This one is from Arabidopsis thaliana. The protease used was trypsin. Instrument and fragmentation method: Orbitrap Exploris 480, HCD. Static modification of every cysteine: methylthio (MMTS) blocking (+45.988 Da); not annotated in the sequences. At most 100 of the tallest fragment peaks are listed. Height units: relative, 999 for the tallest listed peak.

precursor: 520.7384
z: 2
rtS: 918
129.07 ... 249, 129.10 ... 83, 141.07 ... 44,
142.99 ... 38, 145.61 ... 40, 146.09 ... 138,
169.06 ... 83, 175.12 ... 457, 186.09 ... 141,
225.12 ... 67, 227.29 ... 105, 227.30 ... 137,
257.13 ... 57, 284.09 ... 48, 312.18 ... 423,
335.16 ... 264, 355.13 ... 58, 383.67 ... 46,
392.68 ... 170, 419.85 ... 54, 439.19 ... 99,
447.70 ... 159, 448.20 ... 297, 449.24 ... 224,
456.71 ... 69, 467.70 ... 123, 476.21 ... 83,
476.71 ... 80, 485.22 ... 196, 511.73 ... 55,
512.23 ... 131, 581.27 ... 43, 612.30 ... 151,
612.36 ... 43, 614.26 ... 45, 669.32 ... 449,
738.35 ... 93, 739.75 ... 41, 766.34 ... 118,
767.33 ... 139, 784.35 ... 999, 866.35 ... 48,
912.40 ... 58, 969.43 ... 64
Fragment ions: {"b2": 129.07, "y1": 175.12, "GQ internal": 186.09, "b3": 257.13, "y2": 312.18, "y5(2+)": 335.16, "b4-NH3": 355.13, "y6(2+)": 392.68, "y7-NH3(2+)": 448.20, "y3": 449.24, "y7(2+)": 456.71, "y8-NH3(2+)": 476.71, "y8(2+)": 485.22, "p-H2O(2+)": 511.73, "p-NH3(2+)": 512.23, "y4": 612.30, "y5": 669.32, "y6-NH3": 767.33, "y6": 784.35, "b8": 866.35, "y7": 912.40, "y8": 969.43}
Likeliest peptide: AGQN(deam)GYHHR
Confidence in the match: near certain
Matched intensity: 73%
Bonds covered: 8 of 8